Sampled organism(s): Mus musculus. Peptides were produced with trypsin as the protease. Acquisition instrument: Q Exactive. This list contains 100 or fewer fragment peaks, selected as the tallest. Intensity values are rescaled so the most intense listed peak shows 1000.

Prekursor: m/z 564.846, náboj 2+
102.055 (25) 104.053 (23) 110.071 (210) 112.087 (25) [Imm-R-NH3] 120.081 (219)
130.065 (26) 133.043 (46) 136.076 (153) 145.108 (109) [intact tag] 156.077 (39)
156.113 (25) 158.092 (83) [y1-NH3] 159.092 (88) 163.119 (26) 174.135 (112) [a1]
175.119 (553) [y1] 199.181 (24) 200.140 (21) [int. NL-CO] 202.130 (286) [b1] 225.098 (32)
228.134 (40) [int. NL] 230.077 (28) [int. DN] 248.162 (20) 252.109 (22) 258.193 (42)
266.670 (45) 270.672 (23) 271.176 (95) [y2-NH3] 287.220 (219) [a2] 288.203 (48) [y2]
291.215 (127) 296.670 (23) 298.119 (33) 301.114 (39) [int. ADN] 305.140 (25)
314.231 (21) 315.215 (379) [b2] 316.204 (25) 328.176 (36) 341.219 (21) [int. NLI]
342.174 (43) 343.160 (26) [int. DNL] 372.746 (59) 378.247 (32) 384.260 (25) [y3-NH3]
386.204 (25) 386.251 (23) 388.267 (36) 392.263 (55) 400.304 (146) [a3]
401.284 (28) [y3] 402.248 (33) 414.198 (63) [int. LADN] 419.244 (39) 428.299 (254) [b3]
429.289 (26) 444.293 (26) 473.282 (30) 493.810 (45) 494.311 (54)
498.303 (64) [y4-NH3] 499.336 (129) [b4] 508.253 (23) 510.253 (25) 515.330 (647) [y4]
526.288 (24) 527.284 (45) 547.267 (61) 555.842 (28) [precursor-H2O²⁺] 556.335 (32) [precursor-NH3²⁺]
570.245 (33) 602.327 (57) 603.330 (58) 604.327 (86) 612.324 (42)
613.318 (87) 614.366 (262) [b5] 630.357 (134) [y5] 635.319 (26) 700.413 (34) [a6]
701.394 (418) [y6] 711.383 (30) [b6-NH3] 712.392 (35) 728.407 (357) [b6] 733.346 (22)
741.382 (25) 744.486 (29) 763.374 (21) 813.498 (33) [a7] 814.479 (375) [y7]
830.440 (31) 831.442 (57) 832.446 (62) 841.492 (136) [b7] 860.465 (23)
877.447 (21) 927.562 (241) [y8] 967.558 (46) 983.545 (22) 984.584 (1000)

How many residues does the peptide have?
Residues: 9.

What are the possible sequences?
[iTRAQ4plex]-GLLADNLIR
Match probability: 99%

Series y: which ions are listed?
y1, y2, y3, y4, y5, y6, y7 and y8.

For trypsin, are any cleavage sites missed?
No missed sites.